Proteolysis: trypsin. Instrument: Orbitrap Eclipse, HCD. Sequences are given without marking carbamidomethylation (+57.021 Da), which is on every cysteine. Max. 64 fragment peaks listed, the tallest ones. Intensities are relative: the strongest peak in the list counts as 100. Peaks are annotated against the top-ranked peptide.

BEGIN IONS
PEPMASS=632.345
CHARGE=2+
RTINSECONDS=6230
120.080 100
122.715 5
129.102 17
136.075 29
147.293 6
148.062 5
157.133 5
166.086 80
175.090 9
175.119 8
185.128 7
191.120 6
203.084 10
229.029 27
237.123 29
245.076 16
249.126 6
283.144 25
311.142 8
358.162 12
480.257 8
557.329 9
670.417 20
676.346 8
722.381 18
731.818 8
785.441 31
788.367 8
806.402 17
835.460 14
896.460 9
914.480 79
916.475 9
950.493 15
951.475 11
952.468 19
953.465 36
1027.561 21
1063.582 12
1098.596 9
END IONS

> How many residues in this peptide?
Residues: 11.

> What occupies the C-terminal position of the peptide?
The residue is phenylalanine (F).

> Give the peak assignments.
- y1 +F, 166.086
- y2 +A, 237.123
- b5, 557.329
- b6 +L, 670.417
- b7 +D, 785.441
- b8 +E, 914.480
- b9 +L, 1027.561
- b10 +A, 1098.596
- b8-H2O, 896.460
- internal LA-CO, 157.133
- internal LA, 185.128
- internal DE, 245.076
- internal LDE, 358.162
- imm F, 120.080

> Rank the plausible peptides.
- KVESLLDELAF, 0.99

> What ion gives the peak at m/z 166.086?
Ion y1 is the peak at m/z 166.086: the last residue (F), charge 1+.

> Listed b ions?
b5, b6, b7, b8, b9 and b10.

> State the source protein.
Alpha-internexin (INA, Q16352), residues 216 to 226.

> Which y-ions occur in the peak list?
y1 and y2.